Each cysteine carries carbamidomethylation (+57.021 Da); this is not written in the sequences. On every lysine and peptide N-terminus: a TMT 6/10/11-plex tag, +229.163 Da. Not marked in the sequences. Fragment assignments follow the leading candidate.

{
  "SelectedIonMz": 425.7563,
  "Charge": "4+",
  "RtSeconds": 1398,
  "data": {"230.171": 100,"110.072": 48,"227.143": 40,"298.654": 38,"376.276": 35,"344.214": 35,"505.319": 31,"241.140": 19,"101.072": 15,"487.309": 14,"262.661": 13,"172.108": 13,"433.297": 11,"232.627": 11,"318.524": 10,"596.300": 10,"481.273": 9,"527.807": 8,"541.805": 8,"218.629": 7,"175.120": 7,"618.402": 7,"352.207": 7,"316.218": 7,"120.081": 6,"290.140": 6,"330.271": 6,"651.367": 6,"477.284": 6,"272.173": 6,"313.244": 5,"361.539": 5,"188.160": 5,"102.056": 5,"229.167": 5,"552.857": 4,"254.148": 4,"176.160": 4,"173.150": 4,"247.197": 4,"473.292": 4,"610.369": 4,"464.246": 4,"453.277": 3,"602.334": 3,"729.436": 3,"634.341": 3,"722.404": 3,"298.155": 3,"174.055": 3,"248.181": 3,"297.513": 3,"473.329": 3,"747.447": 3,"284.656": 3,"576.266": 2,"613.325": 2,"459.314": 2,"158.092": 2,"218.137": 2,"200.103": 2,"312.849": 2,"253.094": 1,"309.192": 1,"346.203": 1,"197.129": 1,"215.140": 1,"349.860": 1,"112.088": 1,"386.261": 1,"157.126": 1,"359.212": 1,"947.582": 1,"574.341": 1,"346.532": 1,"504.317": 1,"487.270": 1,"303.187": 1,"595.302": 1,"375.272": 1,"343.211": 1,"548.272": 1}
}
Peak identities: 376.28: y1 | 505.32: y2 | 618.40: y3 | 747.45: y4 | 552.86: y5++ | 610.37: y6++ | 344.21: b1 | 481.27: b2 | 241.14: b2++ | 596.30: b3 | 298.65: b3++ | 477.28: b4++ | 318.52: b4+++ | 541.81: b5++ | 361.54: b5+++ | 487.31: y2-H2O | 729.44: y4-H2O | 464.25: b2-NH3 | 232.63: b2-NH3++ | 290.14: b3-NH3++ | 316.22: a1 | 453.28: a2 | 253.09: HD internal | 473.29: DK internal | 602.33: DKE internal | 102.06: immonium E | 110.07: immonium H | 230.17: intact tag
Putative peptide: NHDKEIEK [99%]
Mods: only the fixed ones
Molecular formula: C66[13C]12H129N16[15N]3O22
Monoisotopic mass: 1698.9873 Da
Precursor mass error: +5.2 ppm
Intensity explained: 64%
Cleavages seen: 7 of 7
Order taken from the database: none

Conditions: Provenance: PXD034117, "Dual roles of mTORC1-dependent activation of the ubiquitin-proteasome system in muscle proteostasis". Species of origin: Mus musculus. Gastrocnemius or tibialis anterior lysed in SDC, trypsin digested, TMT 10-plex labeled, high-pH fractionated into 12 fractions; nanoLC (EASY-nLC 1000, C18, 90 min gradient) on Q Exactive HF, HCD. The sample was digested using trypsin. The instrument used was Q Exactive HF.